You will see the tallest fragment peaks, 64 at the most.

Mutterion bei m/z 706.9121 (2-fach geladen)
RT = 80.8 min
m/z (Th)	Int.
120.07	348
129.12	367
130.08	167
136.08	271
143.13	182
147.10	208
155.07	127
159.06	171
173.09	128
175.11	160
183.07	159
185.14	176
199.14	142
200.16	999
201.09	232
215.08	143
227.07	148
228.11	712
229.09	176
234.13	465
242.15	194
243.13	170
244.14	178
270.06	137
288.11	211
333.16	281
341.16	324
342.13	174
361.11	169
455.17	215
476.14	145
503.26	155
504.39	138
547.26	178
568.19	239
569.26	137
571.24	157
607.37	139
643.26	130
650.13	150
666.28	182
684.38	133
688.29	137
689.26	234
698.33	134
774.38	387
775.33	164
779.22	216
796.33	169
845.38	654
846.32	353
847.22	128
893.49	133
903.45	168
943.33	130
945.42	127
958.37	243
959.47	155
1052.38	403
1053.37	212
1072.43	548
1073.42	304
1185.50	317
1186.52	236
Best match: NIINIAGGIADTLK
Confidence in the match: secure, 99%
Other contenders: n/a
Modified residues: none | Molecular formula: C62H109N17O20 | Precursor mass error: +4.4 ppm | Matched intensity: 53% | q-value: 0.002 | Species: Exaiptasia diaphana | Observed mass: 1411.810 Da | Order not shown by the fragments: G7-I9, T12-L13
Fragment assignments: 129.12 y1-H2O; 147.10 y1; 200.16 a2; 228.11 b2; 242.15 y2-H2O; 341.16 b3; 361.11 y3; 455.17 b4; 476.14 y4; 547.26 y5; 568.19 b5; 643.26 y6-NH3; 650.13 y13++; 774.38 y8; 775.33 y8 iso1; 845.38 y9; 846.32 y9 iso1; 958.37 y10; 959.47 y10 iso1; 1052.38 b11; 1053.37 b11 iso1; 1072.43 y11; 1073.42 y11 iso1; 1185.50 y12; 1186.52 y12 iso1

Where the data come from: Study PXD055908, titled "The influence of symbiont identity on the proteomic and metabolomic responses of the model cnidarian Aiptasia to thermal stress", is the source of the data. The sample derives from Exaiptasia diaphana. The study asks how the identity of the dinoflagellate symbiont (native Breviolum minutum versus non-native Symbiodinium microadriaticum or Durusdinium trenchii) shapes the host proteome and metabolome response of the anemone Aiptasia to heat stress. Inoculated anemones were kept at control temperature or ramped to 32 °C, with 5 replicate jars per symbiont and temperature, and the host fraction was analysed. Experimental condition: material: host tissue fraction (symbionts removed). Enzyme: trypsin. Which instrument and fragmentation? Orbitrap Fusion Lumos and HCD. Low-resolution MS/MS; allow 0.5 m/z on fragment masses.